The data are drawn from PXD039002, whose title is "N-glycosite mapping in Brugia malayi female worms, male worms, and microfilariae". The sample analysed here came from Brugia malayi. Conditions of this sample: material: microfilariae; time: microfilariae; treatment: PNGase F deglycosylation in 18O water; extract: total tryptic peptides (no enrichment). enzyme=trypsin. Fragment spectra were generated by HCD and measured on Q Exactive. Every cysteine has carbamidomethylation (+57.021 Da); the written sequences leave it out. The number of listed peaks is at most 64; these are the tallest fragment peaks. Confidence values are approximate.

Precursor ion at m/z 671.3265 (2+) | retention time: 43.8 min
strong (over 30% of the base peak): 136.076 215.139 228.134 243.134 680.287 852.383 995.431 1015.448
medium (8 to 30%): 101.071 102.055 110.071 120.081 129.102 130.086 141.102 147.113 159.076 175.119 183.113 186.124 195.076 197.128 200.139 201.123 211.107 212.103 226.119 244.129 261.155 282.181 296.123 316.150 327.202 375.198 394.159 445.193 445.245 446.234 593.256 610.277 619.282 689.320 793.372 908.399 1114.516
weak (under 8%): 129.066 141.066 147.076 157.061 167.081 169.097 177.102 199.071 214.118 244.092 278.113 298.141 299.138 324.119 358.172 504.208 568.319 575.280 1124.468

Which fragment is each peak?
y1: 147.113
y3: 261.155
y4: 375.198
y5: 446.234
y6: 575.280
y7: 689.320
y8: 852.383
y9: 1015.448
y10: 1114.516
b2: 228.134
b3: 327.202
y1-H2O: 129.102
y1-NH3: 130.086
y2-H2O: 186.124
y3-NH3: 244.129
y4-NH3: 358.172
b2-NH3: 211.107
a2: 200.139
imm(E): 102.055
imm(Y): 136.076

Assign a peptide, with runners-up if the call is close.
INVYYNEANGGK
How sure: high, 99%

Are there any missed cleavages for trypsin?
No missed sites.